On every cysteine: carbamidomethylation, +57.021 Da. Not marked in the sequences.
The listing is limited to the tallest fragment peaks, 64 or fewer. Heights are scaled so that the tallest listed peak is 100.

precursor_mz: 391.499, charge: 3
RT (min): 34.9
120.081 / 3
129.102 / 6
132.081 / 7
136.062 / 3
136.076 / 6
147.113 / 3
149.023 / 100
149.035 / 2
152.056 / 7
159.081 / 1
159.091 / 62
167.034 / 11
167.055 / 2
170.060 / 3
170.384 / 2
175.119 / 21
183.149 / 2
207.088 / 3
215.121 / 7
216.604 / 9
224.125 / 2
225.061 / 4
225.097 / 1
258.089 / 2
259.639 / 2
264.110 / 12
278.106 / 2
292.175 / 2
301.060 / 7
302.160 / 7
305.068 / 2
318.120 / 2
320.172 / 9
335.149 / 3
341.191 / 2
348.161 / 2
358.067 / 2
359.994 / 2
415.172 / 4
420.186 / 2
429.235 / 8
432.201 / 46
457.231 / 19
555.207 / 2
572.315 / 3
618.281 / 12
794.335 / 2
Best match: HS[+79.9663]IHWPCR
Est. probability: 99%
Elemental formula: C48H70N17O14PS
Theoretical neutral mass: 1171.4746 Da
Intensity explained: 46%
Cleavages seen: 4 of 7
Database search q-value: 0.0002
Protein's organism: Homo sapiens
Precursor neutral mass: 1171.475 Da
Order not shown by the fragments: H1-H4
Marked peaks: 175.119 (y1+), 335.149 (y2+), 432.201 (y3+), 216.604 (y3++), 618.281 (y4+), 555.207 (b4+), 278.106 (b4++), 318.120 (y2-NH3+), 415.172 (y3-NH3+), 207.088 (b2-H3PO4+), 320.172 (b3-H3PO4+), 457.231 (b4-H3PO4+), 258.089 (internal PC), 159.091 (immonium W)

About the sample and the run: Sample origin: Homo sapiens. Experimental condition: material: cancer cell line. Enzyme: trypsin. Instrument = Q Exactive Plus; fragmentation = HCD.